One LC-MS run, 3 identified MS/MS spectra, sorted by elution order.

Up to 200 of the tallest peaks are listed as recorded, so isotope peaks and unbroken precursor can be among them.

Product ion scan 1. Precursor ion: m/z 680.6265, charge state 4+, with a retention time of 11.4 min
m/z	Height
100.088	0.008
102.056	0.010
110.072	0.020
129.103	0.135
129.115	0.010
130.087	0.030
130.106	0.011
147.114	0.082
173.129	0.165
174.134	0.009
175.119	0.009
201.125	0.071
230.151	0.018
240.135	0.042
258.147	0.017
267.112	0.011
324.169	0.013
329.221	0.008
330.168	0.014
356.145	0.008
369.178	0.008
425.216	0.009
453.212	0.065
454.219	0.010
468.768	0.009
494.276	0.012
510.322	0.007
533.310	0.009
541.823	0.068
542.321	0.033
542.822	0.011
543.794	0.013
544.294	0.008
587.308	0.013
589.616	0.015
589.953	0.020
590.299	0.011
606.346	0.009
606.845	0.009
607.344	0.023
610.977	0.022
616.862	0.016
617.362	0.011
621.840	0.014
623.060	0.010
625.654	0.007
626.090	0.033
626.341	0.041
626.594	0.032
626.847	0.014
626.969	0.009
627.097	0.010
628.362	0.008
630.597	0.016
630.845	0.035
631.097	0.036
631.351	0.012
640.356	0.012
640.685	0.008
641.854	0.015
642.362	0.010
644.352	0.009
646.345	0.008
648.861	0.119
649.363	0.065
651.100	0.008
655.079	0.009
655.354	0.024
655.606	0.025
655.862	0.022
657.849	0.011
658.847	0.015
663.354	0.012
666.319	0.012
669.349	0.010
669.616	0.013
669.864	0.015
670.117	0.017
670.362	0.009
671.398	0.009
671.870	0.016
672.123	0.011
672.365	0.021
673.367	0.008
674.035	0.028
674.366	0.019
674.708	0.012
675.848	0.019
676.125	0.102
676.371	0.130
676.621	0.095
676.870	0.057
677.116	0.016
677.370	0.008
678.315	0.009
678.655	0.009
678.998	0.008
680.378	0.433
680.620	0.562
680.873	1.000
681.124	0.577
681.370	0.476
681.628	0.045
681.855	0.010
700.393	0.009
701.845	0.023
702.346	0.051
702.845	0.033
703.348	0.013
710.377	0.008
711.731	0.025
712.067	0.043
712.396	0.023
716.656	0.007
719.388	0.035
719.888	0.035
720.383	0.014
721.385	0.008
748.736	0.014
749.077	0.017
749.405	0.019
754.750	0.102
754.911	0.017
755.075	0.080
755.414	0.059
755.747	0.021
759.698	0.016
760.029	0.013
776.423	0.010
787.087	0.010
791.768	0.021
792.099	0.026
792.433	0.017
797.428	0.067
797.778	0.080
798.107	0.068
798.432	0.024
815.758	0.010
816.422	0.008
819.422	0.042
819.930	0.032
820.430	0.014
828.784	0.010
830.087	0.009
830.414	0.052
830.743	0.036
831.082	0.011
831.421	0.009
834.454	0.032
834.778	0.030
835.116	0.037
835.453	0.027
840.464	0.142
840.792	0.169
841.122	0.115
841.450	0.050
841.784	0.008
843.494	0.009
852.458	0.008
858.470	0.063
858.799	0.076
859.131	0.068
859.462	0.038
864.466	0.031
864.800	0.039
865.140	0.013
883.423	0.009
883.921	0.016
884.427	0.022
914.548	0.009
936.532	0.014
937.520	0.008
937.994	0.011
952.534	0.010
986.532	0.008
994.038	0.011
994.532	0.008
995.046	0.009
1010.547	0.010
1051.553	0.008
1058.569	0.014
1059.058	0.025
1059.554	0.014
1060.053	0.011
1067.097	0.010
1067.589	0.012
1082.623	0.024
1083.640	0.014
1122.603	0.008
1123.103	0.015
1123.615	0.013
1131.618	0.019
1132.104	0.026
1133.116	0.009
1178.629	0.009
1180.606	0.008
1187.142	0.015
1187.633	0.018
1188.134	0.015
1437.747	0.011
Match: TVEKEITERPVPEEPAAERPVSKK
ID confidence: 99%
Fragment ions: [(102.06, "immonium E"), (129.10, "y(1)-H2O"), (129.12, "immonium R"), (130.09, "y(1)-NH3"), (130.11, "y(1)-H2O 13C"), (147.11, "y(1)"), (173.13, "a(2)"), (174.13, "a(2) 13C"), (201.13, "b(2)"), (230.15, "int EK-CO"), (240.14, "int PAA"), (258.15, "int EK"), (330.17, "b(3)"), (356.15, "int PEE"), (369.18, "int EPAA"), (533.31, "y(10)-NH3²⁺"), (541.82, "y(10)²⁺"), (542.32, "y(10)²⁺ 13C"), (542.82, "y(10)²⁺ 13C2"), (543.79, "b(9)²⁺"), (544.29, "b(9)²⁺ 13C"), (587.31, "b(5)"), (606.35, "y(11)²⁺"), (606.85, "y(11)²⁺ 13C"), (626.34, "b(17)³⁺"), (630.60, "y(22)⁴⁺"), (630.85, "y(22)⁴⁺ 13C"), (631.10, "y(22)⁴⁺ 13C2"), (631.35, "y(22)⁴⁺ 13C3"), (640.36, "y(17)³⁺"), (640.69, "y(17)³⁺ 13C"), (641.85, "b(11)²⁺"), (642.36, "b(11)²⁺ 13C"), (669.35, "b(18)³⁺"), (674.04, "y(18)³⁺"), (674.37, "y(18)³⁺ 13C"), (676.13, "parent-H2O⁴⁺"), (676.37, "parent-NH3⁴⁺"), (676.62, "parent-NH3⁴⁺ 13C"), (676.87, "parent-NH3⁴⁺ 13C2"), (677.12, "parent-NH3⁴⁺ 13C3"), (680.62, "parent⁴⁺"), (680.87, "parent⁴⁺ 13C"), (681.12, "parent⁴⁺ 13C2"), (681.37, "parent⁴⁺ 13C3"), (700.39, "b(6)"), (710.38, "y(13)-H2O²⁺"), (711.73, "y(19)³⁺"), (712.07, "y(19)³⁺ 13C"), (712.40, "y(19)³⁺ 13C2"), (719.39, "y(13)²⁺"), (719.89, "y(13)²⁺ 13C"), (720.38, "y(13)²⁺ 13C2"), (754.75, "y(20)³⁺"), (754.91, "b(13)²⁺"), (797.43, "y(21)³⁺"), (815.76, "b(22)³⁺"), (819.42, "b(14)²⁺"), (819.93, "b(14)²⁺ 13C"), (820.43, "b(14)²⁺ 13C2"), (840.46, "y(22)³⁺"), (840.79, "y(22)³⁺ 13C"), (841.12, "y(22)³⁺ 13C2"), (841.45, "y(22)³⁺ 13C3"), (843.49, "y(7)"), (858.47, "b(23)³⁺"), (858.80, "b(23)³⁺ 13C"), (859.13, "b(23)³⁺ 13C2"), (859.46, "b(23)³⁺ 13C3"), (914.55, "y(8)"), (1010.55, "y(18)²⁺"), (1058.57, "y(19)-NH3²⁺"), (1067.10, "y(19)²⁺"), (1067.59, "y(19)²⁺ 13C"), (1082.62, "y(10)"), (1122.60, "y(20)-H2O²⁺"), (1123.10, "y(20)-NH3²⁺"), (1123.62, "y(20)-NH3²⁺ 13C"), (1131.62, "y(20)²⁺"), (1187.14, "y(21)-NH3²⁺"), (1437.75, "y(13)")]

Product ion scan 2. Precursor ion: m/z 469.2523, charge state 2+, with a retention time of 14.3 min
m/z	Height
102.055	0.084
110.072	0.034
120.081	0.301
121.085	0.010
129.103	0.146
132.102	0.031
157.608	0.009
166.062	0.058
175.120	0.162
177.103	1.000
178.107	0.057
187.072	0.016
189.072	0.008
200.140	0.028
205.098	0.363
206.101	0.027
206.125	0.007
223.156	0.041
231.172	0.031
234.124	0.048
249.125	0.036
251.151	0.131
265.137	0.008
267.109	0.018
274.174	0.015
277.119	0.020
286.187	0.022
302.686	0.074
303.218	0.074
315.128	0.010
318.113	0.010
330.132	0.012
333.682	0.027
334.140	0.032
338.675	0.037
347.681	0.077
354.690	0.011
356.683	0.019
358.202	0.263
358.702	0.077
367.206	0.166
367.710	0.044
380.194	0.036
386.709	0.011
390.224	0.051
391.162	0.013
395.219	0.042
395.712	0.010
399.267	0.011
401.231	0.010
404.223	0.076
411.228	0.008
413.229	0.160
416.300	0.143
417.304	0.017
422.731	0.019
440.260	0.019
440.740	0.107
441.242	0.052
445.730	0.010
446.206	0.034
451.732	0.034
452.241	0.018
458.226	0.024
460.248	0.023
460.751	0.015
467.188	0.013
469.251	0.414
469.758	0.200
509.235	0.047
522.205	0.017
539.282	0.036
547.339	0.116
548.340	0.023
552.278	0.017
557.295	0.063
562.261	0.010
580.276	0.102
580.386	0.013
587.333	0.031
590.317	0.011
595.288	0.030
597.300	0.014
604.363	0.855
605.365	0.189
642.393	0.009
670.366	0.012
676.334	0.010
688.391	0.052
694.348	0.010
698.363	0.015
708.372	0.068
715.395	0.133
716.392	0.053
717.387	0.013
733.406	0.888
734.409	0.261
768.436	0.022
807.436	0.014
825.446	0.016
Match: GFEGMIKR
ID confidence: 99%
Fragment ions: [(102.06, "immonium E"), (120.08, "immonium F"), (121.09, "immonium F 13C"), (175.12, "y(1)"), (177.10, "a(2)"), (178.11, "a(2) 13C"), (187.07, "int EG"), (205.10, "b(2)"), (206.10, "b(2) 13C"), (249.13, "int FE-CO"), (274.17, "y(4)²⁺"), (277.12, "int FE"), (286.19, "y(2)-NH3"), (302.69, "y(5)²⁺"), (303.22, "y(2)"), (318.11, "int EGM"), (334.14, "b(3)"), (358.20, "y(6)-H2O²⁺"), (358.70, "y(6)-H2O²⁺ 13C"), (367.21, "y(6)²⁺"), (367.71, "y(6)²⁺ 13C"), (391.16, "b(4)"), (416.30, "y(3)"), (417.30, "y(3) 13C"), (440.74, "y(7)²⁺"), (441.24, "y(7)²⁺ 13C"), (460.25, "parent-H2O²⁺"), (460.75, "parent-H2O²⁺ 13C"), (469.25, "parent²⁺"), (522.21, "b(5)"), (547.34, "y(4)"), (548.34, "y(4) 13C"), (587.33, "y(5)-NH3"), (604.36, "y(5)"), (605.37, "y(5) 13C"), (715.40, "y(6)-H2O"), (716.39, "y(6)-H2O 13C"), (733.41, "y(6)"), (734.41, "y(6) 13C")]

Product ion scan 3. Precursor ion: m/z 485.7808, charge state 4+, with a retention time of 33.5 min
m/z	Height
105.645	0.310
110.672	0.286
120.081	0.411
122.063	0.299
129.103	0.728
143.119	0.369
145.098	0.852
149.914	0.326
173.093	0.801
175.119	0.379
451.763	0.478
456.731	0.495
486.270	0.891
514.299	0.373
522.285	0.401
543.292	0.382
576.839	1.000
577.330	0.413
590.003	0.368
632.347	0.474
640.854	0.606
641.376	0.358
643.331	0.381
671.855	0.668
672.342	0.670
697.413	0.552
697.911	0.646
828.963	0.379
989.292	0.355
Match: TALNFLQHLSGIATAARR
ID confidence: 90%
Fragment ions: [(120.08, "immonium F"), (145.10, "a(2)"), (173.09, "b(2)"), (175.12, "y(1)"), (451.76, "y(9)²⁺"), (514.30, "y(14)³⁺"), (576.84, "y(11)²⁺"), (590.00, "y(16)³⁺"), (632.35, "y(12)-NH3²⁺"), (640.85, "y(12)²⁺"), (697.41, "y(13)²⁺"), (697.91, "y(13)²⁺ 13C")]

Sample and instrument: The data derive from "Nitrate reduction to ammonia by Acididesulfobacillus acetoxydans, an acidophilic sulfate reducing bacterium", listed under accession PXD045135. Material from Acididesulfobacillus acetoxydans was analysed. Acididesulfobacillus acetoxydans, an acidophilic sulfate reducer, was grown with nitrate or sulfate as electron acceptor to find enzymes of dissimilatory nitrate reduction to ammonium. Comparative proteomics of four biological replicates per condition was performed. The sample: strain: DSM 29876; material: cells; medium: anoxic basal medium with glycerol and yeast extract; time: mid-exponential phase; treatment: sulfate as electron acceptor (20 mM sulfate). Protease for the digest: trypsin. Setup: Orbitrap Exploris 480, HCD.